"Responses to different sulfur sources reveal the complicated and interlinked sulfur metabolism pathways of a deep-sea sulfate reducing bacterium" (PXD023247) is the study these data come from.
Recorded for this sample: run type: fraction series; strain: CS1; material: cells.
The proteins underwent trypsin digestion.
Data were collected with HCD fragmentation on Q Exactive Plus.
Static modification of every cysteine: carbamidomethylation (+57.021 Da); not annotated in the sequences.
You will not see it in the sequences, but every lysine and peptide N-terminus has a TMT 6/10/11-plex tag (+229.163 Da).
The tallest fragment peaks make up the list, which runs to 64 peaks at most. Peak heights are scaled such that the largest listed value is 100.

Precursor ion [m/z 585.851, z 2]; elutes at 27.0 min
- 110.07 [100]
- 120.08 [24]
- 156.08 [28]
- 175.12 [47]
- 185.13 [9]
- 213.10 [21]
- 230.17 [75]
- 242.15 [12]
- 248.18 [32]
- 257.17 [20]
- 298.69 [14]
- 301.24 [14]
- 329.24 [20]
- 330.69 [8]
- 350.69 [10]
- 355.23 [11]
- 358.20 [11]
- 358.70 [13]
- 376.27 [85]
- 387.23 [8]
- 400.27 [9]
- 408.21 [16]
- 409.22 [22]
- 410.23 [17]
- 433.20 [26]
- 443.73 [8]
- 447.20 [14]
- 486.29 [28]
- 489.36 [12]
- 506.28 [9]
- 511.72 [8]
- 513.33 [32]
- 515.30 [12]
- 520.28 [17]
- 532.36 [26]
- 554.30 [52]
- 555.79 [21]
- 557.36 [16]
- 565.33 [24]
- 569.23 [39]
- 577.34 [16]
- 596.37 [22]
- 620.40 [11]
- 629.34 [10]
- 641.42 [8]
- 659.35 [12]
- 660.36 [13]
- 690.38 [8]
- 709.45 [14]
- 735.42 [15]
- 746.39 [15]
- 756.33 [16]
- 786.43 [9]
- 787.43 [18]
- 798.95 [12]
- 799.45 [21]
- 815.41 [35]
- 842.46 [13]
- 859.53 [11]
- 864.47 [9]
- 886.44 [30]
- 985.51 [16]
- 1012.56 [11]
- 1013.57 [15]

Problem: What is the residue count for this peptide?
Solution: 8 residues.

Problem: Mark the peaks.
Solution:
ion	m/z
y1	175.12
y7	842.46
b1	329.24
b2	400.27
b4	641.42
b6	859.53
a1	301.24
precursor-17^2	577.34
immonium H	110.07
immonium F	120.08
intact tag	230.17

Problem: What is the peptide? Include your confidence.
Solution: VALQFAHR
Match confidence: 98%

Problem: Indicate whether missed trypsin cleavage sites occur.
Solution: None.

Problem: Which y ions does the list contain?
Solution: y1 and y7.